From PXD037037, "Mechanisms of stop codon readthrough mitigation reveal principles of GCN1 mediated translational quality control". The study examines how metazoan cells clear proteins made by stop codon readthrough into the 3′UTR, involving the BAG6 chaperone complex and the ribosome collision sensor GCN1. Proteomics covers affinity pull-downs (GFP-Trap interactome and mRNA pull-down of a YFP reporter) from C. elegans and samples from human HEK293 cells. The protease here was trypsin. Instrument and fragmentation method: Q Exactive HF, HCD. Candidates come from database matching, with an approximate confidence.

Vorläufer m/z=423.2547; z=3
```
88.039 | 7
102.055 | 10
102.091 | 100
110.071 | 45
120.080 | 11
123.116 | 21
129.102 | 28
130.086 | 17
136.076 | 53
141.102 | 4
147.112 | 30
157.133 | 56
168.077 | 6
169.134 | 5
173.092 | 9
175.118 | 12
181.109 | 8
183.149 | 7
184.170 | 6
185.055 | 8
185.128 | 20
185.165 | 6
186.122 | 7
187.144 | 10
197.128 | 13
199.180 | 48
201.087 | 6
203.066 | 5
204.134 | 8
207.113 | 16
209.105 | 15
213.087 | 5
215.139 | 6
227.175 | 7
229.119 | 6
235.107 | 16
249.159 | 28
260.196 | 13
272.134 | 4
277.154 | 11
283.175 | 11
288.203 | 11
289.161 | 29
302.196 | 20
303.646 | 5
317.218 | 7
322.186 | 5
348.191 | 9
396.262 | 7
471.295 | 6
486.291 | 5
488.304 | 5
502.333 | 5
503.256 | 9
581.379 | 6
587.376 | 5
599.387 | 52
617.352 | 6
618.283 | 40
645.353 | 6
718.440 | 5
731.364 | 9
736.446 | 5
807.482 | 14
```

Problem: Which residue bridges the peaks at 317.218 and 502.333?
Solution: A residue mass of 185.116, that of lysine (K) with carbamidomethylation, matches the observed gap of 185.115.

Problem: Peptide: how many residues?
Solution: Residues: 11.

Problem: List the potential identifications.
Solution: LAYIAHPK[Carbamidomethyl]LGK
Chance of being right: 0.90

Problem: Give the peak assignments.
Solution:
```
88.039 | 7 n/a
102.055 | 10 n/a
102.091 | 100 n/a
110.071 | 45 Imm-H
120.080 | 11 n/a
123.116 | 21 n/a
129.102 | 28 y1-H2O
130.086 | 17 y1-NH3
136.076 | 53 Imm-Y
141.102 | 4 n/a
147.112 | 30 y1
157.133 | 56 a2
168.077 | 6 n/a
169.134 | 5 n/a
173.092 | 9 n/a
175.118 | 12 n/a
181.109 | 8 n/a
183.149 | 7 n/a
184.170 | 6 n/a
185.055 | 8 n/a
185.128 | 20 b2
185.165 | 6 n/a
186.122 | 7 y2-H2O
187.144 | 10 n/a
197.128 | 13 n/a
199.180 | 48 n/a
201.087 | 6 n/a
203.066 | 5 n/a
204.134 | 8 y2
207.113 | 16 n/a
209.105 | 15 n/a
213.087 | 5 n/a
215.139 | 6 n/a
227.175 | 7 n/a
229.119 | 6 n/a
235.107 | 16 n/a
249.159 | 28 n/a
260.196 | 13 n/a
272.134 | 4 n/a
277.154 | 11 n/a
283.175 | 11 n/a
288.203 | 11 n/a
289.161 | 29 n/a
302.196 | 20 n/a
303.646 | 5 n/a
317.218 | 7 y3
322.186 | 5 int IAH
348.191 | 9 b3
396.262 | 7 int PK[Carbamidomethyl]L
471.295 | 6 n/a
486.291 | 5 n/a
488.304 | 5 n/a
502.333 | 5 y4
503.256 | 9 n/a
581.379 | 6 n/a
587.376 | 5 n/a
599.387 | 52 y5
617.352 | 6 n/a
618.283 | 40 n/a
645.353 | 6 n/a
718.440 | 5 n/a
731.364 | 9 n/a
736.446 | 5 y6
807.482 | 14 y7
```

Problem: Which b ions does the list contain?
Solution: b2 and b3.

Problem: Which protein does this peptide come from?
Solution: Large ribosomal subunit protein eL29 (RPL29, P47914, Homo sapiens), residues 96 to 106.